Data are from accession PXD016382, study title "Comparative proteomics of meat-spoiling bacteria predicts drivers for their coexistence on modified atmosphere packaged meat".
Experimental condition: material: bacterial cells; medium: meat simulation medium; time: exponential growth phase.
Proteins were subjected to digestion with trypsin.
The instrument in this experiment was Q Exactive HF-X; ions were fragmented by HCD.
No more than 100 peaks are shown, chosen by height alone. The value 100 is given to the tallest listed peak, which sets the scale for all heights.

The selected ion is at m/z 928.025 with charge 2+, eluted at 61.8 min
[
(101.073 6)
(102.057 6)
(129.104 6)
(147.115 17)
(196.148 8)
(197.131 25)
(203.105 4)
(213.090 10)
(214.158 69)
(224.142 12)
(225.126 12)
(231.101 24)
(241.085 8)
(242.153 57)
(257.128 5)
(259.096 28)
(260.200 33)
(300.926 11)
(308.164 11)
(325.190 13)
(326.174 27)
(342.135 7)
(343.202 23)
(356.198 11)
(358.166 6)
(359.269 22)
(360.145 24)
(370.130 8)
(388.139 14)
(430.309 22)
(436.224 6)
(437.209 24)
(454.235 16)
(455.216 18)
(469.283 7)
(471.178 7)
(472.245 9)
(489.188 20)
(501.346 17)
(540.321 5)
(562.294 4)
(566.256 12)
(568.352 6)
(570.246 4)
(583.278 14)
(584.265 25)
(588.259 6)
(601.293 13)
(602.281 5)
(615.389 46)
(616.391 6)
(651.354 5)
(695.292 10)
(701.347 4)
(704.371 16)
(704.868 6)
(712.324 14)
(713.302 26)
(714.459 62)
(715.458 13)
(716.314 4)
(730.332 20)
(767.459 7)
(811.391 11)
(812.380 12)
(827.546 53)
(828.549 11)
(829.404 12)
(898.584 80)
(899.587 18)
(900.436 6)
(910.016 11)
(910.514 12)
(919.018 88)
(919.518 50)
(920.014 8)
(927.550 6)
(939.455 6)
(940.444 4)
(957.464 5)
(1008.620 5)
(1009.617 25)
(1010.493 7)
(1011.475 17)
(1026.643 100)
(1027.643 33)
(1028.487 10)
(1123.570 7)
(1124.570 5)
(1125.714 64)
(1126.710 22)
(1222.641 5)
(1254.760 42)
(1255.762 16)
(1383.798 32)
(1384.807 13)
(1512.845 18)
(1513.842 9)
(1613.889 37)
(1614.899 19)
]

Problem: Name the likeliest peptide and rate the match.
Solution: QLTEEEVQAIVNAAVLK - 0.99

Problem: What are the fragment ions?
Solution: 147.12 is y1; 260.20 is y2; 359.27 is y3; 430.31 is y4; 501.35 is y5; 615.39 is y6; 714.46 is y7; 827.55 is y8; 898.58 is y9; 1026.64 is y10; 1125.71 is y11; 1254.76 is y12; 1383.80 is y13; 1512.85 is y14; 1613.89 is y15; 242.15 is b2; 343.20 is b3; 472.25 is b4; 601.29 is b5; 730.33 is b6; 829.40 is b7; 957.46 is b8; 129.10 is y1-H2O; 1009.62 is y10-NH3; 224.14 is b2-H2O; 225.13 is b2-NH3; 325.19 is b3-H2O; 326.17 is b3-NH3; 454.24 is b4-H2O; 455.22 is b4-NH3; 583.28 is b5-H2O; 584.27 is b5-NH3; 712.32 is b6-H2O; 713.30 is b6-NH3; 811.39 is b7-H2O; 812.38 is b7-NH3; 939.46 is b8-H2O; 940.44 is b8-NH3; 1010.49 is b9-H2O; 1011.48 is b9-NH3; 1123.57 is b10-H2O; 1222.64 is b11-H2O; 101.07 is a1; 214.16 is a2; 919.02 is p-H2O++; 203.11 is int(TE-CO); 213.09 is int(TE-H2O); 231.10 is int(TE); 241.09 is int(EE-H2O); 257.13 is int(NAA); 259.10 is int(EE); 342.14 is int(TEE-H2O); 356.20 is int(VNAA); 358.17 is int(EEV); 360.15 is int(TEE); 370.13 is int(EEE-H2O); 388.14 is int(EEE); 489.19 is int(TEEE); 102.06 is Imm-E; 616.39 is y6 isotope; 715.46 is y7 isotope; 828.55 is y8 isotope; 899.59 is y9 isotope; 919.52 is p-H2O++ isotope; 920.01 is p-H2O++ 2nd isotope; 1027.64 is y10 isotope; 1124.57 is b10-H2O isotope; 1126.71 is y11 isotope; 1255.76 is y12 isotope; 1384.81 is y13 isotope; 1513.84 is y14 isotope; 1614.90 is y15 isotope

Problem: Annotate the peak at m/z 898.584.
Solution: mz=898.584; ion=y9; description=the last 9 residues (AIVNAAVLK), charge 1+

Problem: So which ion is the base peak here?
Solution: m/z 1026.643 is labelled y10, which refers to the last 10 residues (QAIVNAAVLK), charge 1+.

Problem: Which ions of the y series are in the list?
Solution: y1, y2, y3, y4, y5, y6, y7, y8, y9, y10, y11, y12, y13, y14 and y15.

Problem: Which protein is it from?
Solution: GatB/YqeY domain-containing protein (KII88_07645, A0AB35G0Q6, Leuconostoc gelidum), residues 93 to 109.